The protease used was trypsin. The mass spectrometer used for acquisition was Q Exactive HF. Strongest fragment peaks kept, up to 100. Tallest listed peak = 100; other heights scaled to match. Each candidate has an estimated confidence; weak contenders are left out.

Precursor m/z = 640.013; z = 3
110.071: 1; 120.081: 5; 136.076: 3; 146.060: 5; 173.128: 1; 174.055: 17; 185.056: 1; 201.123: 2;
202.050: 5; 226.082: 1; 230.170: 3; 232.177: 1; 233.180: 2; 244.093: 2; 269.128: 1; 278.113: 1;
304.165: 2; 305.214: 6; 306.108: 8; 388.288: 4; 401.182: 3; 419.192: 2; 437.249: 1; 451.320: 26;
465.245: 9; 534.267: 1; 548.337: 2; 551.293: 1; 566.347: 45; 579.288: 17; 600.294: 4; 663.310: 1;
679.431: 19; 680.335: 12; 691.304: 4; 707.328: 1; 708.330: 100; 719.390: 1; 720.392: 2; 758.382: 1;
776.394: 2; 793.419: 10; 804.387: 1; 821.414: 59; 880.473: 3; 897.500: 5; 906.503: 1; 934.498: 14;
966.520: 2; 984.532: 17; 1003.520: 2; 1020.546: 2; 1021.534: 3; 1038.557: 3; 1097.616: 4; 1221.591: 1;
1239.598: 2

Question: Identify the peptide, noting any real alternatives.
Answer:
* (tmtpro)-C(cam)NEIISW(diox)LDK(tmtpro) (confidence 0.90)

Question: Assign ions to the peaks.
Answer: 708.33 b3, 821.41 b4, 566.35 y2, 451.32 y1, 679.43 y3, 579.29 b2, 984.53 y5, 934.50 b5, 680.34 a3, 793.42 a4, 465.25 b1, 306.11 int. SW(diox), 305.21 tag ion, 897.50 y4, 691.30 b3-NH3, 1097.62 y6, 1021.53 b6, 880.47 y4-NH3, 401.18 int. ISW(diox)-H2O, 1003.52 b6-H2O, 419.19 int. ISW(diox), 201.12 int. IS, 244.09 int. NE, 1239.60 b7, 966.52 y5-H2O, 548.34 y2-H2O, 278.11 int. SW(diox)-CO, 1221.59 b7-H2O, 906.50 a5, 804.39 b4-NH3, 226.08 int. NE-H2O, 173.13 int. IS-CO, 437.25 a1, 551.29 a2

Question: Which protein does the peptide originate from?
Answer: Heat shock cognate 71 kDa protein (Hspa8, P63018), residues 574 to 583; number of other genes with the same peptide: 4.

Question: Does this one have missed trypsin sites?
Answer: There are none.

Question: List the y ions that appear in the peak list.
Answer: y1, y2, y3, y4, y5 and y6.

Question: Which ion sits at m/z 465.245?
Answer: m/z 465.245 = b1; the first residue (C), charge 1+.